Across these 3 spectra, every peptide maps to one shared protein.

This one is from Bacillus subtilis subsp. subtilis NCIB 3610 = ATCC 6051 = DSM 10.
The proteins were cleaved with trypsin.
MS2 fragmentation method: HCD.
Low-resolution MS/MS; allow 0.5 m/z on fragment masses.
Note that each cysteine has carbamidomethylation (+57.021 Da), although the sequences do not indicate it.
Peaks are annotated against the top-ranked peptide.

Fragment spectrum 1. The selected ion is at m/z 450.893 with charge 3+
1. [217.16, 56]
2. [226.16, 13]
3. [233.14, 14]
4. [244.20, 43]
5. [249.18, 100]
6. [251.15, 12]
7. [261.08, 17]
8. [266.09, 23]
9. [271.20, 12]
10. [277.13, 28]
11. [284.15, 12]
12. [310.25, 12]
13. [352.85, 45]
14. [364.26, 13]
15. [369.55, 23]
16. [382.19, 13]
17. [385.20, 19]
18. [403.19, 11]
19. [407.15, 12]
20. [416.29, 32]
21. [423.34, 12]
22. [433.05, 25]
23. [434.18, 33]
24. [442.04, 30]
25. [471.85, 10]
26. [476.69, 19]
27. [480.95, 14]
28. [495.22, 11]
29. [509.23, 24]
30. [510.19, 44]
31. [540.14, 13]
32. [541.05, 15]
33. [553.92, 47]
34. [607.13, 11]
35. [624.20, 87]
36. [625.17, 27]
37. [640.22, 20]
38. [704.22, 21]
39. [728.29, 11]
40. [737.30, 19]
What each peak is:
y2+	244.20
y5+	607.13
y6+	704.22
y6++	352.85
y9++	553.92
b3+	382.19
b4+	510.19
b6+++	249.18
b8++	480.95
y2-H2O+	226.16
b8-H2O++	471.85
a2+	217.16
Interpretation: MIHQHPESFPK
Reliability: 99%
Alternatives: -

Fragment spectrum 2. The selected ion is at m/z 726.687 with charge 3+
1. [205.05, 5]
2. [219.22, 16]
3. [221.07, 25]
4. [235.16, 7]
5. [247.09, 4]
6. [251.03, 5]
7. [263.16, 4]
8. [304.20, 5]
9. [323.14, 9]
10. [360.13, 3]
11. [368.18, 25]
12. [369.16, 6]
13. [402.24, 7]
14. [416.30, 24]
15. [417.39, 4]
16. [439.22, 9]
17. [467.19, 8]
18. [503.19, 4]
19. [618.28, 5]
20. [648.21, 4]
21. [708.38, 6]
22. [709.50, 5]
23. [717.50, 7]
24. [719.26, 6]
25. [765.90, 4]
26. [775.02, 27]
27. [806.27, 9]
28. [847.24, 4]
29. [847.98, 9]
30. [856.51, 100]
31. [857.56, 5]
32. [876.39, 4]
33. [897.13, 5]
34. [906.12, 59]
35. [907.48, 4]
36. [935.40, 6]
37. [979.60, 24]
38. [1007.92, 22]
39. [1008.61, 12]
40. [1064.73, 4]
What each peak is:
y3+	416.30
y5+	618.28
y6+	719.26
y6++	360.13
y7+	806.27
y8+	935.40
y13++	775.02
y14++	856.51
y15++	906.12
y16++	979.60
y17++	1007.92
b2+	221.07
b3+	368.18
b4+	467.19
y13-H2O++	765.90
a4+	439.22
b3+ iso1	369.16
y3+ iso1	417.39
Interpretation: YGFVYVNRDEESTSDLKR
Reliability: 99%
Alternatives: -

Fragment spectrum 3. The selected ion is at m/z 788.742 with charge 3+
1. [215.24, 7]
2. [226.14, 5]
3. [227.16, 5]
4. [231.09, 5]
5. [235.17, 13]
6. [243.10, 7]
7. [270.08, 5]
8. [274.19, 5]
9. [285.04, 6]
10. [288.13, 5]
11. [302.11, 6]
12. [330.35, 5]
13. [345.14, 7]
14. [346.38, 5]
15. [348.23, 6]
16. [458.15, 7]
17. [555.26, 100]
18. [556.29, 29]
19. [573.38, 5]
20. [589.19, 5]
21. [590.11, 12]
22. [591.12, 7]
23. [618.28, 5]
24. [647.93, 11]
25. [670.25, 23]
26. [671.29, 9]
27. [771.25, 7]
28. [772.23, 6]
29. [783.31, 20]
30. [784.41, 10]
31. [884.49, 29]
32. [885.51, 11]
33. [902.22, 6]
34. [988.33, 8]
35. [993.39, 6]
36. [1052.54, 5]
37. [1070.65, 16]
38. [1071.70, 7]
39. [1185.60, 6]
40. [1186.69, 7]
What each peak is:
y2+	288.13
y3+	345.14
y4+	458.15
y5+	555.26
y6+	670.25
y7+	783.31
y8+	884.49
y9+	1070.65
y10+	1185.60
b2+	243.10
b9+	993.39
b11++	647.93
y2-H2O+	270.08
b2-NH3+	226.14
b5+ or b10++	590.11
y5+ iso1	556.29
y6+ iso1	671.29
y7+ iso1	784.41
y8+ iso1	885.51
y9+ iso1	1071.70
Interpretation: KNPHLTTSNWDWTIDPIGLR
Reliability: 99%
Alternatives: -

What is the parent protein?
Aryl-phospho-beta-D-glucosidase BglC (bglC, P42403).

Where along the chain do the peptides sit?
MIHQHPESFPK (1-11), KNPHLTTSNWDWTIDPIGLR (341-360), YGFVYVNRDEESTSDLKR (440-457).

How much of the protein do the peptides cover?
10% of the sequence (49 out of 477 residues).